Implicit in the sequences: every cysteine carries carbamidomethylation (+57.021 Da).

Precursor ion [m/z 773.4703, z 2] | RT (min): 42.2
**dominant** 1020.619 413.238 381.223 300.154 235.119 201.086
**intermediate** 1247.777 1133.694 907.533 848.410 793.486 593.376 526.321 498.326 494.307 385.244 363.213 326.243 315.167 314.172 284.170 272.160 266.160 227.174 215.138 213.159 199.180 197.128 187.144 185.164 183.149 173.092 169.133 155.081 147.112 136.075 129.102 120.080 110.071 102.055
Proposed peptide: AEVLILNSIVLPHK
Chance of being right: 0.99
Formula: C72H124N18O19
Precursor error: -1.9 ppm
Bonds covered: 11 of 13
Protein match: Mannose-1-phosphate guanylyltransferase regulatory subunit alpha (GMPPA, Q96IJ6)
Location: 395-408
Taxon: Homo sapiens
Order not fixed by the main ion series: A1-E2, S8-I9
Annotation: 102.055 = imm. E; 110.071 = imm. H; 129.102 = y1-H2O+; 147.112 = y1+; 173.092 = a2+; 185.164 = int VL-CO; 199.180 = int LI-CO; 201.086 = b2+; 213.159 = int VL; 227.174 = int LI; 235.119 = int PH; 266.160 = y2-H2O+; 272.160 = a3+; 284.170 = y2+; 300.154 = b3+; 315.167 = int LNS; 326.243 = int VLI; 363.213 = y3-H2O+; 381.223 = y3+; 385.244 = a4+; 413.238 = b4+; 494.307 = y4+; 498.326 = a5+; 526.321 = b5+; 593.376 = y5+; 793.486 = y7+; 907.533 = y8+; 1020.619 = y9+; 1133.694 = y10+

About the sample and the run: The sample was obtained from Homo sapiens. The fragments were produced by HCD.